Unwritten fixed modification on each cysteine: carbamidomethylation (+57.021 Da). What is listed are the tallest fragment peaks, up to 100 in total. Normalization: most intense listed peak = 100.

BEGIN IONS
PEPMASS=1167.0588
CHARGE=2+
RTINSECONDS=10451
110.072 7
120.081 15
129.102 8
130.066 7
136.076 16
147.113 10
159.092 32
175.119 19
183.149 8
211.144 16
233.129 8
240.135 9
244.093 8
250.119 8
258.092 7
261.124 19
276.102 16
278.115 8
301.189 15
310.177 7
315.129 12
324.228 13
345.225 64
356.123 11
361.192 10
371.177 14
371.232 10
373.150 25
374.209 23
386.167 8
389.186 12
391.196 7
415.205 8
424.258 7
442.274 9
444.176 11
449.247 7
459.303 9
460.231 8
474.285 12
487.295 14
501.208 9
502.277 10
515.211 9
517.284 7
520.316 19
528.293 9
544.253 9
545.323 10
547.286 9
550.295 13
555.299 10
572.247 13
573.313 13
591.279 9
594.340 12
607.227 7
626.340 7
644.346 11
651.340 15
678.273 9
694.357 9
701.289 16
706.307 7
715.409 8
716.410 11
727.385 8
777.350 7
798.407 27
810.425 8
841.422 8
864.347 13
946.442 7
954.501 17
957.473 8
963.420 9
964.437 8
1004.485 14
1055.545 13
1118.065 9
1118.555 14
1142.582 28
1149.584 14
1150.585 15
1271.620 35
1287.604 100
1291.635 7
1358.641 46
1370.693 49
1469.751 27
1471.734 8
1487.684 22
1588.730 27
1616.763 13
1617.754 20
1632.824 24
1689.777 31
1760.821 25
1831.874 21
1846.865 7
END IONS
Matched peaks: y1 = 175.119, y3 = 345.225, y5 = 547.286, y6 = 694.357, y7 = 841.422, y8 = 1004.485, y11 = 1287.604, y12 = 1358.641, y13 = 1487.684, y14 = 1588.730, y15 = 1689.777, y16 = 1760.821, b3 = 276.102, b4 = 389.186, b6 = 573.313, b7 = 644.346, b3-H2O = 258.092, b4-H2O = 371.177, b6-H2O = 555.299, b7-H2O = 626.340, b8-H2O = 727.385, b10-H2O = 957.473, a4 = 361.192, internal GSLL = 371.232, immonium F = 120.081, immonium Y = 136.076
Rank 1: MGSLLAATTEAPGEYFFSDGIR 0.99
Calculated mass: 2332.1045 Da
Explained intensity: 36%
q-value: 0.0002
Peptide ends: one end was not made by the enzyme

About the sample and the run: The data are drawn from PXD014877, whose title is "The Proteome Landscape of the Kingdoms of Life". Experimental condition: organism: Gallus gallus; fraction: high-pH fraction 7. The digestion used trypsin. Instrument: Q Exactive; fragmentation: HCD.